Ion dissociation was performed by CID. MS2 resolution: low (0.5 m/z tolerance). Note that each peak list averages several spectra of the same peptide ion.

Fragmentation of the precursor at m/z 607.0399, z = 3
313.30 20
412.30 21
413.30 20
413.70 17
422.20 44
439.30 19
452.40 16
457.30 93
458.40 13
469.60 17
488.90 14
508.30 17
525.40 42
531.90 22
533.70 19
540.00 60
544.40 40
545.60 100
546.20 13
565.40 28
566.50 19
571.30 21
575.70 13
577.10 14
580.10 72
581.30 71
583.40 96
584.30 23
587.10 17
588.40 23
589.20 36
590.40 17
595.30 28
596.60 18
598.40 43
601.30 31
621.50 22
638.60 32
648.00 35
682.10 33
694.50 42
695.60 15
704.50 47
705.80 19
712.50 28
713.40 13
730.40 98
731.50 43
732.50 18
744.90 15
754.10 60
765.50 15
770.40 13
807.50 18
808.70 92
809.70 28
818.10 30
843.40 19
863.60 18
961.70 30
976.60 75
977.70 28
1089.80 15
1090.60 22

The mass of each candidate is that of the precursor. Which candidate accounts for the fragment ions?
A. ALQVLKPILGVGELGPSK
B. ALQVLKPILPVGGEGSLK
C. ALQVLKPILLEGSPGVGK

Candidate C. The number of matched b and y ions is 16 for A, 16 for B and 22 for C.

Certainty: very strong
Marked peaks: 545.60 = b10^2 | 730.40 = y8 | 457.30 = y5 | 808.70 = b16^2 | 976.60 = b9 | 754.10 = y15^2 | 704.50 = y14^2 | 422.20 = y9^2 | 731.50 = y8 isotope | 525.40 = b5 | 544.40 = y6 | 648.00 = y13^2 | 682.10 = b13^2 | 638.60 = b12^2 | 818.10 = y16^2 | 977.70 = b9 isotope | 412.30 = b4 | 313.30 = b3 | 439.30 = y5-18 | 843.40 = y9 | 863.60 = b8 | 508.30 = b5-17 | 1089.80 = b10 | 488.90 = b9^2 | 458.40 = y5 isotope